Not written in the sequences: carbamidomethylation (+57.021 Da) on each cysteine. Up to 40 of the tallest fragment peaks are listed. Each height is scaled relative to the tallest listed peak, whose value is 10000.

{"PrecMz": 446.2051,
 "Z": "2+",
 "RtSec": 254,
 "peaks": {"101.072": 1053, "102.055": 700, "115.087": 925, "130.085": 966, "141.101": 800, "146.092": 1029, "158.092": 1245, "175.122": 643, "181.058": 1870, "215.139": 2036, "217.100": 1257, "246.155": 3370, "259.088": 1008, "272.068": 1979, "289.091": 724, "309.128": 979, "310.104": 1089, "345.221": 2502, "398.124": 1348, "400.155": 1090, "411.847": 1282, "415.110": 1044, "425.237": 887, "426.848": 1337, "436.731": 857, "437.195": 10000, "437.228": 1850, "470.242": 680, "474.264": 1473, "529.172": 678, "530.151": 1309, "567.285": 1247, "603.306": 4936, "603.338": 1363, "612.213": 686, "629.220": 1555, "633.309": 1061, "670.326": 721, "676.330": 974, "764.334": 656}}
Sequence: QCEEVAR
Assignment confidence: very strong, 99%
Precursor mass error: +4.5 ppm; Intensity explained: 53%; Backbone bonds with an ion: 5 of 6; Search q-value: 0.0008; From protein: Galactokinase (GALK1, P51570); Protein positions: 242-248; Organism: Homo sapiens; Neutral mass: 890.396 Da
Fragment matches: 175.12 y1 +R, 246.16 y2 +A, 345.22 y3 +V, 474.26 y4 +E, 603.31 y5 +E, 289.09 b2 +QC, 158.09 y1-NH3, 272.07 b2-NH3, 529.17 b4-H2O, 530.15 b4-NH3, 629.22 b5-NH3, 101.07 a1, 437.20 precursor-H2O^2, 102.06 immonium E

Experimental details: Sample origin: Homo sapiens. Digestion of the proteins employed trypsin. Instrument for these spectra: 6550 iFunnel Q-TOF LC/MS.